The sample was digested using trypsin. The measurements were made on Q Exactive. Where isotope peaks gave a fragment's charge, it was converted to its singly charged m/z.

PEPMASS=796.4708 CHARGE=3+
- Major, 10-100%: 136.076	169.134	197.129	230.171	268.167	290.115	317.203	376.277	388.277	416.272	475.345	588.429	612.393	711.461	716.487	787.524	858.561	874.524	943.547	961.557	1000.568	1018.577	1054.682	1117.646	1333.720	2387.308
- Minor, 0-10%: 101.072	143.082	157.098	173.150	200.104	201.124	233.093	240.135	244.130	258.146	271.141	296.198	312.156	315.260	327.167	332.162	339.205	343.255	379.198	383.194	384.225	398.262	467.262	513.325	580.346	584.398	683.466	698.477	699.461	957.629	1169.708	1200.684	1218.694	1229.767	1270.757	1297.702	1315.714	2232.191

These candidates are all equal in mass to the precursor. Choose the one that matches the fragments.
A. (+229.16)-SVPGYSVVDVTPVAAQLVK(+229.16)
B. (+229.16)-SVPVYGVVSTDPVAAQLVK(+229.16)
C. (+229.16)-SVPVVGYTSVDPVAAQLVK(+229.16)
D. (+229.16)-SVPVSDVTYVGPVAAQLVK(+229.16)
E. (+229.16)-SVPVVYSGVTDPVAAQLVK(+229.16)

(+229.16)-SVPVVYSGVTDPVAAQLVK(+229.16), option E. Matching the b and y ions to the spectrum gives 13 for A, 17 for B, 16 for C, 13 for D and 21 for E.

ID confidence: confident, 99%
Labelled peaks: b5 711.461 | y1 376.277 | imm(Y) 136.076 | y2 475.345 | b4 612.393 | b2 416.272 | int. VP-CO 169.134 | y3 588.429 | b6 874.524 | whole tag 230.171 | y8 1054.682 | y5 787.524 | int. VP 197.129 | y6 858.561 | b8 1018.577 | int. PVA 268.167 | y4 716.487 | b8-H2O 1000.568 | b11 1333.720 | b1 317.203 | b7 961.557 | b9 1117.646 | a2 388.277 | b7-H2O 943.547 | a4 584.398 | a5 683.466 | b3 513.325 | b10 1218.694 | int. PVAA 339.205 | y4-NH3 699.461 | int. AAQ 271.141 | int. PVAAQ 467.262 | int. DPV 312.156 | y4-H2O 698.477 | y10 1270.757 | b11-H2O 1315.714 | int. AQ 200.104 | imm(Q) 101.072 | y9 1169.708 | int. GV 157.098 | int. VPV 296.198 | b10-H2O 1200.684 | y7 957.629 | int. PVAAQL 580.346 | int. DPVA 383.194 | int. VT 201.124 | int. SGV 244.130 | b2-H2O 398.262 | int. GVT 258.146 | int. AA 143.082 | int. GVT-H2O 240.135 | int. AAQL 384.225